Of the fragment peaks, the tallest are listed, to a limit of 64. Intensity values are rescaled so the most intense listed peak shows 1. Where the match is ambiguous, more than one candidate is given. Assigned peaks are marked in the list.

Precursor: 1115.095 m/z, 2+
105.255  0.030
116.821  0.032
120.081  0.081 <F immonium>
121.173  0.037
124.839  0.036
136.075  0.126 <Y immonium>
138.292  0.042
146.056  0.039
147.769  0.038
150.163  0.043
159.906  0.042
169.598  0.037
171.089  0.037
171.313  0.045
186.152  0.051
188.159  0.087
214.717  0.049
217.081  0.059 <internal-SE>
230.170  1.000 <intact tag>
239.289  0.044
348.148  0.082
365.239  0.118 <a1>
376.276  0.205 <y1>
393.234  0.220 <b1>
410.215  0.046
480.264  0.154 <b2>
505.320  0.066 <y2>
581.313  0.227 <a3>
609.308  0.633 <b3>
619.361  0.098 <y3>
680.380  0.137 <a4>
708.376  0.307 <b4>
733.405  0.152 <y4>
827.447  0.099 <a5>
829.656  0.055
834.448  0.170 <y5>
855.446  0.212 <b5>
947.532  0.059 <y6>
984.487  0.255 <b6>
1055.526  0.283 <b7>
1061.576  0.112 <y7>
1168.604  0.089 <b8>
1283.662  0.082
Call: [TMT6plex]-YSEVFEAINITNNEK[TMT6plex]
ID confidence: 99%
Other possibilities: none
Modified residues: a TMT 6/10/11-plex tag on the N-terminus and a TMT 6/10/11-plex tag on K15; Share of listed intensity explained: 84%; Bonds covered: 14 of 14; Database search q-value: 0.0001; Neutral mass: 2228.175 Da; Order not shown by the fragments: none

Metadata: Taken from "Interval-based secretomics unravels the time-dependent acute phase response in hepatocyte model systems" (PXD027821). Sample source (organism): Homo sapiens. Experimental condition: material: secretome (cell culture supernatant). Protease used: trypsin. Measured on Q Exactive.